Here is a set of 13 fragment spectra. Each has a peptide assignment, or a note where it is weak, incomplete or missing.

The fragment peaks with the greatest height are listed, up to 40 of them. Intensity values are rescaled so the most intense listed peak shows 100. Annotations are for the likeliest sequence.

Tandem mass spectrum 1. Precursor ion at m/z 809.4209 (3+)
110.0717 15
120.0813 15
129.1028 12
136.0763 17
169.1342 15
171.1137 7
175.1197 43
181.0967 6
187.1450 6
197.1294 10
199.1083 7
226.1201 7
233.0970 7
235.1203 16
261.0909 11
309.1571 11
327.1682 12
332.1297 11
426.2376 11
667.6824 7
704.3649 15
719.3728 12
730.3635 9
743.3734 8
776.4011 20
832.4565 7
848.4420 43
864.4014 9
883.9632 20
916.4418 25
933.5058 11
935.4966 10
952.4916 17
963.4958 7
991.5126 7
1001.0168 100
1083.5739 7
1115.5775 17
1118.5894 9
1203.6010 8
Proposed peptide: no reliable match
Precursor neutral mass: 2425.241 Da

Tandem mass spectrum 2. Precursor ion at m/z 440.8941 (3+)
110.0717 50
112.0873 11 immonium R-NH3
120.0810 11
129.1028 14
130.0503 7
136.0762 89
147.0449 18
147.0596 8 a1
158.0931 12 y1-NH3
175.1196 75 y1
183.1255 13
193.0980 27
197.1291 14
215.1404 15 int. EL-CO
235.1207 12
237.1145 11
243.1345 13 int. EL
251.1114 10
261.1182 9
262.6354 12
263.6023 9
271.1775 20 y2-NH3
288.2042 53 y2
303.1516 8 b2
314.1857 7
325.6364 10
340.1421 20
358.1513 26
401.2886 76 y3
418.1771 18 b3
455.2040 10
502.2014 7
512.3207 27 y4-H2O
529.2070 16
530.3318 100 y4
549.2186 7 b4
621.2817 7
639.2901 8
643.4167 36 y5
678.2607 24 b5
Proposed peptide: [Carbamyl]-MKDMELELLR
Probability: 0.90
Next best: none found
Monoisotopic mass: 1319.6577 Da
Matched intensity: 55%
Bonds covered: 8 of 9
Protein match: Laminin subunit beta-3 (LAMB3, Q13751)
Protein positions: 1126-1135
Precursor neutral mass: 1319.660 Da
Residues the ladder does not order: M1-K2

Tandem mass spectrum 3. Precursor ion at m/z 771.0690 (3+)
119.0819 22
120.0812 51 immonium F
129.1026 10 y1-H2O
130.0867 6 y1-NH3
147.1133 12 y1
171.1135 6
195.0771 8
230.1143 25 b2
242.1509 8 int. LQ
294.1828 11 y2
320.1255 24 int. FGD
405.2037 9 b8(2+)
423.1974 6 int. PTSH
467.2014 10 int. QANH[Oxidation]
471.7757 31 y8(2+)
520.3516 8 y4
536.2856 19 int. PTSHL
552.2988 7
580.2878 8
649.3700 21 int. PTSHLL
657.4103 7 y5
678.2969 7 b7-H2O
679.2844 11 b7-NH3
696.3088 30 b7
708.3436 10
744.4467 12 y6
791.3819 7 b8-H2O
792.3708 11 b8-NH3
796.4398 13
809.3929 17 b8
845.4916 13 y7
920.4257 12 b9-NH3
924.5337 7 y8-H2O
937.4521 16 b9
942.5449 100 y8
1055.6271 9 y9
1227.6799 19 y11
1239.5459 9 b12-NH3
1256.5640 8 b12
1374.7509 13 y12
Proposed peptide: TQANH[Oxidation]GALQFGDIPTSHLLFK
Probability: 0.70
Next best: none found
Precursor neutral mass: 2310.185 Da

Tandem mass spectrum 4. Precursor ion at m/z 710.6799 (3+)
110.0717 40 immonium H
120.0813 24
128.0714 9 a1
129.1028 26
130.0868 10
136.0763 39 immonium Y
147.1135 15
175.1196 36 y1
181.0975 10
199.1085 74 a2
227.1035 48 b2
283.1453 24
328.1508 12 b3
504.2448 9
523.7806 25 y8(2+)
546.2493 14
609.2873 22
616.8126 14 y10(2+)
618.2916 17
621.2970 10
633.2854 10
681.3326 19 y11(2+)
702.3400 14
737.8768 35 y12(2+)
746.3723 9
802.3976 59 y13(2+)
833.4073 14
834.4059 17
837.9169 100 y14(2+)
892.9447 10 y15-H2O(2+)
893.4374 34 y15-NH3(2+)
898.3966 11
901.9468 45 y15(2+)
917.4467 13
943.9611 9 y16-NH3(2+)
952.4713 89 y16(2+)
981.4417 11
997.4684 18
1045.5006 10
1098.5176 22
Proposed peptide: [Delta:H(2)C(2)]-EATQAEIEADRSYQHSLR
Probability: 0.85
Next best: none found
Monoisotopic mass: 2129.0138 Da
Matched intensity: 68%
Bonds covered: 9 of 17
Protein match: Laminin subunit gamma-2 (LAMC2, Q13753)
Protein positions: 833-850
Precursor neutral mass: 2129.018 Da
Residues the ladder does not order: E1-A2, A9-D10, R11-L17

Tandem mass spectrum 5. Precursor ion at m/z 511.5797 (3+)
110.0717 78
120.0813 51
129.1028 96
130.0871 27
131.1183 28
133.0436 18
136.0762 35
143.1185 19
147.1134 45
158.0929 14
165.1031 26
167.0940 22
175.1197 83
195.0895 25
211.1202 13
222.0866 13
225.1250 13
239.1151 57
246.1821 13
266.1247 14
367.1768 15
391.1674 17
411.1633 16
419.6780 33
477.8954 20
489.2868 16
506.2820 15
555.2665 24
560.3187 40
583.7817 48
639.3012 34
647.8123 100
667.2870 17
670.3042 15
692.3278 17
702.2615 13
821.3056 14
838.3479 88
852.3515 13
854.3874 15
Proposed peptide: no peptide assigned
Precursor neutral mass: 1531.717 Da

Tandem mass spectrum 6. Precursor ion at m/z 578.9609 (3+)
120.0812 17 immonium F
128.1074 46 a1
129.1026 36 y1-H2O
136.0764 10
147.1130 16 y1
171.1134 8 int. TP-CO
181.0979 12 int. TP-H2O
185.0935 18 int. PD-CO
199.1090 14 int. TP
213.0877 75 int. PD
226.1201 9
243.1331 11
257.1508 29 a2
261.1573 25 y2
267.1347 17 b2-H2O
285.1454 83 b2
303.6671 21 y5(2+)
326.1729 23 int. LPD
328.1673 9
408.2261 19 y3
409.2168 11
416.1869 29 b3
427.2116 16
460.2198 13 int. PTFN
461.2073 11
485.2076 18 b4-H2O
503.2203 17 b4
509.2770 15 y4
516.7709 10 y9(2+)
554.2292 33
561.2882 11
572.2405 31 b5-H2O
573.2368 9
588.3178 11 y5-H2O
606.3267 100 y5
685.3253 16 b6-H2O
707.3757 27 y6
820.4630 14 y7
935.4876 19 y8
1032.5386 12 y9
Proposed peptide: [Acetyl]-LEMSSLPDLTPTFNK
Probability: 0.85
Next best: none found
Monoisotopic mass: 1733.8546 Da
Matched intensity: 86%
Bonds covered: 12 of 14
Protein match: Laminin subunit beta-3 (LAMB3, Q13751)
Protein positions: 772-786
Precursor neutral mass: 1733.861 Da
Residues the ladder does not order: L1-E2, S5-L6

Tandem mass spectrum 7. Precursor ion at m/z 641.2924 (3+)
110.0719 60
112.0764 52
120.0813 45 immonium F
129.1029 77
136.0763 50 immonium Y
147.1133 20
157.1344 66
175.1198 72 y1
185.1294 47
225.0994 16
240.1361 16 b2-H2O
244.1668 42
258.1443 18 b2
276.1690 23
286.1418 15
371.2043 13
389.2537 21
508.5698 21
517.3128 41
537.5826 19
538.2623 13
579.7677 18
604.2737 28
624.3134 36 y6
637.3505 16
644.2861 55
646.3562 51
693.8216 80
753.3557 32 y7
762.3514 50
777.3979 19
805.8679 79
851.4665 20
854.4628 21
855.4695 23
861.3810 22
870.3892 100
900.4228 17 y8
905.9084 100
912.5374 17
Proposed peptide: KEES[Formyl]DKNYFEGTGYAR
Probability: 0.20
Next best: KEESDK[Formyl]NYFEGTGYAR, 0.15
Same sequence; the site is what is uncertain.
Precursor neutral mass: 1920.855 Da

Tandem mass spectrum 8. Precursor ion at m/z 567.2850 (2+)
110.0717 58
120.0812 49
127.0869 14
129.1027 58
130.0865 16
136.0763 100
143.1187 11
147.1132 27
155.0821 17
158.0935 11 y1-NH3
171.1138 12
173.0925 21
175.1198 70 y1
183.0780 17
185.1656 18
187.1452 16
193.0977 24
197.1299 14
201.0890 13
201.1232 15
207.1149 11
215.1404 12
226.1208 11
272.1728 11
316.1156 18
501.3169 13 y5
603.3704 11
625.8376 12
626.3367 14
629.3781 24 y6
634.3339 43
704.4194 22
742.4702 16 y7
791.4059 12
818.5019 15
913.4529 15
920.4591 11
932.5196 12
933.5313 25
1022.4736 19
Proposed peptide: M[Oxidation]N[Deamidated]EIQAIAAR
Probability: 0.55
Next best: none found
Precursor neutral mass: 1132.555 Da

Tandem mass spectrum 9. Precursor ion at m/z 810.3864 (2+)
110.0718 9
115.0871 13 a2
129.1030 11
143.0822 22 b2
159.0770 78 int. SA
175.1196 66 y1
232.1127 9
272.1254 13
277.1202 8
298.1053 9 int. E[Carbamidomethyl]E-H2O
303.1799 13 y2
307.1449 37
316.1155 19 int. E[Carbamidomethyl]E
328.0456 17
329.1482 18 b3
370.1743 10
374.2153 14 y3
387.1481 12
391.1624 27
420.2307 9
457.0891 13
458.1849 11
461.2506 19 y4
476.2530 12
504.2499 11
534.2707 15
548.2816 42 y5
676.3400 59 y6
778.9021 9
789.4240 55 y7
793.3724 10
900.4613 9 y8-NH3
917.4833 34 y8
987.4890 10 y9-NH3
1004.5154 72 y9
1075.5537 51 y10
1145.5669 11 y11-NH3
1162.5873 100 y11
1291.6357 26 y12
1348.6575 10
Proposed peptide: AAE[Carbamidomethyl]ESASQIQSSAQR
Probability: 0.45
Next best: AAEE[Carbamidomethyl]SASQIQSSAQR, 0.25; [Carbamidomethyl]-AAEESASQIQSSAQR, 0.05
Same sequence; the site is what is uncertain.
Precursor neutral mass: 1618.758 Da

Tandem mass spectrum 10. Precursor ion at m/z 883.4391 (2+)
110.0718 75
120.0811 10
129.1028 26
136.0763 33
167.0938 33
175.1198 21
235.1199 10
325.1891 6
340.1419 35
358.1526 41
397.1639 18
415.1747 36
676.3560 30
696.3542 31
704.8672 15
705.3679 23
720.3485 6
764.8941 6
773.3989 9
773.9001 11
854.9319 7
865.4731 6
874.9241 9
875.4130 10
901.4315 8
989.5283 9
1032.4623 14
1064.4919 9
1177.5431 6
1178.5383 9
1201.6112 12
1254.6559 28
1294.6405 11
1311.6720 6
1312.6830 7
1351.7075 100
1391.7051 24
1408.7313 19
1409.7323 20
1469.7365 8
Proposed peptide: no reliable match
Precursor neutral mass: 1764.864 Da

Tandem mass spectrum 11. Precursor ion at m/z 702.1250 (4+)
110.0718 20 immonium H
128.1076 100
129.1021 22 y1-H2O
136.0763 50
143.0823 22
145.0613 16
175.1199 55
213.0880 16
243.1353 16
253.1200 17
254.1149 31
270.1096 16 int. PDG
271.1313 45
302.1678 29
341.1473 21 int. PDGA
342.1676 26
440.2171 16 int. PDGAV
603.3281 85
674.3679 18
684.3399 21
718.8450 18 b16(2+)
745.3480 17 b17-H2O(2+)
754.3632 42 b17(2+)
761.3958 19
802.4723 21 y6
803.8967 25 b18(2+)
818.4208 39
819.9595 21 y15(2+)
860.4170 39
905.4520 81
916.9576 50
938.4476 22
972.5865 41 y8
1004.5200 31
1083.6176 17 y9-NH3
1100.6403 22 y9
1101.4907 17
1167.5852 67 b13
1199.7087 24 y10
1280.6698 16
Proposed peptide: KALHEGVGSGSGSPDGAVVQGLVEK[Carbamidomethyl]LEK
Probability: 0.30
Next best: none found
Precursor neutral mass: 2804.471 Da

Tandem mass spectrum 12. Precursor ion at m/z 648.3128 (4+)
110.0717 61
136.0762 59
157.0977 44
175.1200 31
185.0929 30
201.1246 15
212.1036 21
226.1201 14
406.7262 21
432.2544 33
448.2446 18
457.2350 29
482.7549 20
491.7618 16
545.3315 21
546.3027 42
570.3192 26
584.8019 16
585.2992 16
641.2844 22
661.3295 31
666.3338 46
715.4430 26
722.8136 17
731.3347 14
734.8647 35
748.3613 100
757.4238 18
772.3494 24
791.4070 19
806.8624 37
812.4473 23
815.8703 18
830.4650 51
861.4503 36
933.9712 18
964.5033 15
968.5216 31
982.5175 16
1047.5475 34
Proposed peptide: unknown
Precursor neutral mass: 2589.222 Da

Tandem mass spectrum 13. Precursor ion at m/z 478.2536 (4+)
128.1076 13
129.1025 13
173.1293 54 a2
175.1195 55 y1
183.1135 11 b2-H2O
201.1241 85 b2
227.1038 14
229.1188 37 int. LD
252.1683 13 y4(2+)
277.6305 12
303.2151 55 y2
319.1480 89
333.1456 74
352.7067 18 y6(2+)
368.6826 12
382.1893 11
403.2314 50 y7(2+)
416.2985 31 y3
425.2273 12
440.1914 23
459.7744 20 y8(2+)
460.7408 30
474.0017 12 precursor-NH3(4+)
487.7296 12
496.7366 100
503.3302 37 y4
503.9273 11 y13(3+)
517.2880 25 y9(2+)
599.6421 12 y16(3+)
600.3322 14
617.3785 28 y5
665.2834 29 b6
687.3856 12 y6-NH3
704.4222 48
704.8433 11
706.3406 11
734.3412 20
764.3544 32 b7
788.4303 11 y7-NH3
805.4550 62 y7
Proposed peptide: LSLSPEVLDLTSNSLKR with a calcium ion in place of two protons (+37.947 Da) (unlocalised)
Probability: 0.90
Next best: none found
Protein match: Laminin subunit alpha-3 (LAMA3, Q16787)
Protein positions: 2904-2920
Precursor neutral mass: 1908.985 Da

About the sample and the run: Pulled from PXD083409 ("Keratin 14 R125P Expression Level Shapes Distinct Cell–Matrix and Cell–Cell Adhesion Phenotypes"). The origin of the sample is Homo sapiens. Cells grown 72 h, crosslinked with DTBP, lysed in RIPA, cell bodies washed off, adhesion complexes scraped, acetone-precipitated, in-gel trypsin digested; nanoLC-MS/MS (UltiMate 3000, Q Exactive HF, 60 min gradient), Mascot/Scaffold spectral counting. Sample conditions: material: integrin adhesion complexes from keratinocytes; time: 72 h culture; extract: DTBP-crosslinked integrin adhesion complex isolation, in-gel trypsin digestion. Proteolytic enzyme: trypsin. Spectra were acquired on Q Exactive HF.